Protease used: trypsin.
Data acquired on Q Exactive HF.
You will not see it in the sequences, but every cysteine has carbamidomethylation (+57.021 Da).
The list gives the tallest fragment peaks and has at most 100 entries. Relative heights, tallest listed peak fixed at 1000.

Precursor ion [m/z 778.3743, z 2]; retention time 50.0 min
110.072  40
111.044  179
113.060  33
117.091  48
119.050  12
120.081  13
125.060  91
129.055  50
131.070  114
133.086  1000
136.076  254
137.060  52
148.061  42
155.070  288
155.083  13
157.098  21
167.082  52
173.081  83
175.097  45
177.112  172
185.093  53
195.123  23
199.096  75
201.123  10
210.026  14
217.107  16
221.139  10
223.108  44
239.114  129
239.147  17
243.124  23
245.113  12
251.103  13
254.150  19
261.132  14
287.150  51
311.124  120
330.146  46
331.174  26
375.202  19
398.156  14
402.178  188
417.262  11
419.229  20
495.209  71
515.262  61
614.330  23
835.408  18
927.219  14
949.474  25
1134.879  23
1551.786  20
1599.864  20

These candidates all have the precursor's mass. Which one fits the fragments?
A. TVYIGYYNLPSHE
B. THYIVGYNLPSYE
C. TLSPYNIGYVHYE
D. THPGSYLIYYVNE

Option B: THYIVGYNLPSYE. Matched b and y ion counts: 2 for A, 8 for B, 2 for C and 2 for D.

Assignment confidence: 0.99
Peak annotations: immonium Y (136.076), b(3) (402.178), b(2) (239.114), y(2) (311.124), y(4) (495.209), b(4) (515.262), y(1) (148.061), immonium H (110.072), b(5) (614.330), y(3) (398.156)